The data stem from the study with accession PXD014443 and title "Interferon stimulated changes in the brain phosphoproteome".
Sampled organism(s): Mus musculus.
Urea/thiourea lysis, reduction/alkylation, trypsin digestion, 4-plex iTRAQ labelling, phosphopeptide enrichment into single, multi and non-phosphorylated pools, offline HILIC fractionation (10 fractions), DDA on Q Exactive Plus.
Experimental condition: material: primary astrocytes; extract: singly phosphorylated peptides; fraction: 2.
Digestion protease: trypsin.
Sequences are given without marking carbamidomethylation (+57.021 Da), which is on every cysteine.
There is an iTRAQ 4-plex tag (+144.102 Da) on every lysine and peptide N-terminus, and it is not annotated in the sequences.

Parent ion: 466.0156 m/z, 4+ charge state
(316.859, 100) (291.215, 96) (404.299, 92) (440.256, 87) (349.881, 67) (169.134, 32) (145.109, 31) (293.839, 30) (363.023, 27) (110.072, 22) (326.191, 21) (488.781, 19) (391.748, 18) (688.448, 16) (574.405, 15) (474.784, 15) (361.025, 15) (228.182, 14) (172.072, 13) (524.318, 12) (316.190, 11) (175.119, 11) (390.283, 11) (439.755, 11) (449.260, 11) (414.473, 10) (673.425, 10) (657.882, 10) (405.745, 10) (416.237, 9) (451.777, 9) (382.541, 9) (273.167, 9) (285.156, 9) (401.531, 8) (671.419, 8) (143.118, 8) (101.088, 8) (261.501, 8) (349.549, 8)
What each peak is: 110.072 H immonium | 145.109 tag ion | 172.072 NG internal | 285.156 NGL internal | 291.215 y1 | 404.299 y2 | 405.745 b5++ | 440.256 b6-H3PO4++ | 488.781 b7-H3PO4++ | 574.405 y4 | 671.419 y5-NH3 | 673.425 b4 | 688.448 y5
Interpretation: KAQGHS(+79.97)PVNGLLK [99%]
Modified residues: phosphorylation on S6
Elemental formula: C71[13C]9H138N22[15N]3O23P
Share of listed intensity explained: 46%
Bond coverage: 6 of 12
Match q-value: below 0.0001
Protein match: Cyclin-L2 (Ccnl2, Q9JJA7)
Position in protein: 361-373
Protein's organism: Mus musculus